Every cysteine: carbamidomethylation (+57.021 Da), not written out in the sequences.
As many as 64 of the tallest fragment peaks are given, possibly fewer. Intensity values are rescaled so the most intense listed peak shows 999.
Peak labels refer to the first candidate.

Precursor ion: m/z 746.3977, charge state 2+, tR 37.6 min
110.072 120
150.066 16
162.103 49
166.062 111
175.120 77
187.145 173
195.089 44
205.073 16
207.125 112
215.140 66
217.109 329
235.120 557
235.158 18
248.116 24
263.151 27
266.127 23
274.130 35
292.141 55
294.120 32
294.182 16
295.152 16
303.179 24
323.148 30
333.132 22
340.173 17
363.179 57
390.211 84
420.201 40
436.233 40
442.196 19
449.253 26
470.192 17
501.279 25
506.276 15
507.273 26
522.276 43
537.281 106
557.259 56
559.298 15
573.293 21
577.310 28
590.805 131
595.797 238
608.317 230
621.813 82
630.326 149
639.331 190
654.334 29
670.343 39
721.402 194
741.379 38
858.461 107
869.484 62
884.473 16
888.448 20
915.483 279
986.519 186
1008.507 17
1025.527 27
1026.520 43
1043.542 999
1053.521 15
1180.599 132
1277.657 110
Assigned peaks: y1 +R (175.12) | y2 +Q (303.18) | y3 +S (390.21) | y4 +F (537.28) | y5 +A (608.32) | y6 +L (721.40) | y7 +H (858.46) | y8 +G (915.48) | y9 +A (986.52) | y10 +G (1043.54) | y10++ (522.28) | y11 +H (1180.60) | y11++ (590.81) | y12 +P (1277.66) | y12++ (639.33) | b2 +TL (215.14) | b4 +PH (449.25) | b5 +G (506.28) | b6 +A (577.31) | b9 +GHL (884.47) | y10-H2O (1025.53) | y10-NH3 (1026.52) | y12-H2O++ (630.33) | b3-H2O (294.18) | b6-H2O (559.30) | a2 (187.15) | HG internal (195.09) | PH-CO internal (207.13) | PH internal (235.12) | HGA internal (266.13) | PHG internal (292.14) | HGAG internal (323.15) | PHGA internal (363.18) | PHGAG internal (420.20) | PHGAGH internal (557.26) | Imm-H (110.07)
Hits: {"TLPHGAGHLAFSQR": "99%"}
Elemental formula: C66H102N22O18
Theoretical neutral mass: 1490.7742 Da
Intensity explained: 77%
Protein's organism: Homo sapiens
Measured neutral mass: 1490.781 Da

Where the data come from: The sample comes from Homo sapiens. The digesting enzyme was trypsin. For these spectra the fragmentation method was HCD.